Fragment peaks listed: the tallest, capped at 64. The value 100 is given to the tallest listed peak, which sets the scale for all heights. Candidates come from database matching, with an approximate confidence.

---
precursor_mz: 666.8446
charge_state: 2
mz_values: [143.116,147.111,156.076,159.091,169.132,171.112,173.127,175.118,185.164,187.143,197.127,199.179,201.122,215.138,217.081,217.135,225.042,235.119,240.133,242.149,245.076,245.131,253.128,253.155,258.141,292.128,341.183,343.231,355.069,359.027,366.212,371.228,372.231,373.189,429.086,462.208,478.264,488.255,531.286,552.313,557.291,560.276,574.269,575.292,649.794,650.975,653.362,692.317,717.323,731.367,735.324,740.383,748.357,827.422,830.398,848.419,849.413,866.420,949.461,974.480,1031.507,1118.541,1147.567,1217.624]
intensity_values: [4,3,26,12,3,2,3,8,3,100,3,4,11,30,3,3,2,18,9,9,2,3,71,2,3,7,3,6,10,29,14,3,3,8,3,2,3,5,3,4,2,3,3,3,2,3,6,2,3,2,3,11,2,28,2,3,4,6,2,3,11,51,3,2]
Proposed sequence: TLSGFSSTSVLPH (99%)
Calculated mass: 1331.6721 Da
Bonds covered: 10 of 12
Organism: Homo sapiens
Peptide ends: one end was not made by the enzyme
Order taken from the database: T1-L2, S9-V10
Identified fragments: 156.08 [y1+], 173.13 [internal LS-CO], 187.14 [a2+], 197.13 [b2-H2O+], 201.12 [internal LS], 215.14 [b2+], 235.12 [y2-H2O+], 240.13 [internal LSG-H2O], 253.13 [y2+], 258.14 [internal LSG], 292.13 [internal SGF], 341.18 [b4-H2O+], 366.21 [y3+], 552.31 [y5+], 653.36 [y6+], 740.38 [y7+], 827.42 [y8+], 949.46 [b10-H2O+], 974.48 [y9+], 1031.51 [y10+], 1118.54 [y11+]

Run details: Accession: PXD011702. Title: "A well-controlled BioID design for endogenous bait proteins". Derived from Homo sapiens. The peptides come from proteins digested with trypsin. Tandem mass spectra were obtained on Q Exactive. The software merged each recognised isotope cluster into one peak at charge 1.